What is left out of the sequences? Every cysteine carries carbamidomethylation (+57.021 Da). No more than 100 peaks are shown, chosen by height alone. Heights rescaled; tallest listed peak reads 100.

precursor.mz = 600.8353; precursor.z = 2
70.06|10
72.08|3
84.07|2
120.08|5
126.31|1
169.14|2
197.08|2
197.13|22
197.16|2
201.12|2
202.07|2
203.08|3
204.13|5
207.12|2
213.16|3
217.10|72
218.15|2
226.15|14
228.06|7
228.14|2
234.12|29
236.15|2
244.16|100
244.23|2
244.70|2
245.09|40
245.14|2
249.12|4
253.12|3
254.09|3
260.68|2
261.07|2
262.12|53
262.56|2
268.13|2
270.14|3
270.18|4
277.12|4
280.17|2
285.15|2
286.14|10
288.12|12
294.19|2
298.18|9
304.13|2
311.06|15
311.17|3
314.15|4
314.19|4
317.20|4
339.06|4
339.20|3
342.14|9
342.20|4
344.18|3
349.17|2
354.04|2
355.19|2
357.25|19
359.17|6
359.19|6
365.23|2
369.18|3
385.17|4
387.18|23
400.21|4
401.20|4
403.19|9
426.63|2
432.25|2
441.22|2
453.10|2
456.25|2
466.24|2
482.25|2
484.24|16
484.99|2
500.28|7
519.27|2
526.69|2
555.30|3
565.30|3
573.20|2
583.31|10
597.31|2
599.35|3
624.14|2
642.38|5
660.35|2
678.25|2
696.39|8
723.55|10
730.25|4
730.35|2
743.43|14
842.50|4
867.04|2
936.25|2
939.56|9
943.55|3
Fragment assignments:
* 244.16 = y(2)
* 262.12 = b(2)
* 245.09 = b(2)-NH3
* 234.12 = a(2)
* 387.18 = int. VTGE
* 197.13 = int. PV
* 357.25 = y(3)
* 484.24 = int. PVTGE
* 743.43 = y(7)
* 226.15 = y(2)-H2O
* 288.12 = int. TGE
* 70.06 = imm. P
* 583.31 = int. PVTGEV
* 286.14 = int. GEV
* 298.18 = int. PVT
* 939.56 = y(9)
* 342.14 = b(3)-NH3
* 359.17 = b(3)
* 642.38 = y(6)
* 120.08 = imm. F
* 842.50 = y(8)
* 311.17 = int. NPV
* 72.08 = imm. V
* 201.12 = int. VT
* 280.17 = int. PVT-H2O
* 268.13 = int. GEV-H2O
Putative IDs: {"FNPVTGEVLPK": "99%"}
PTMs: none | Molecular formula: C56H89N13O16 | Theoretical neutral mass: 1199.6550 Da | Explained intensity: 59% | Backbone bonds with an ion: 6 of 10 | Residues the ladder does not order: F1-N2, G6-V8, P10-K11

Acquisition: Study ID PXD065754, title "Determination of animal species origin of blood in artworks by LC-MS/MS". Experimental condition: extract: tryptic peptide digest. Enzyme used for proteolysis: trypsin. Analysis was carried out on timsTOF HT.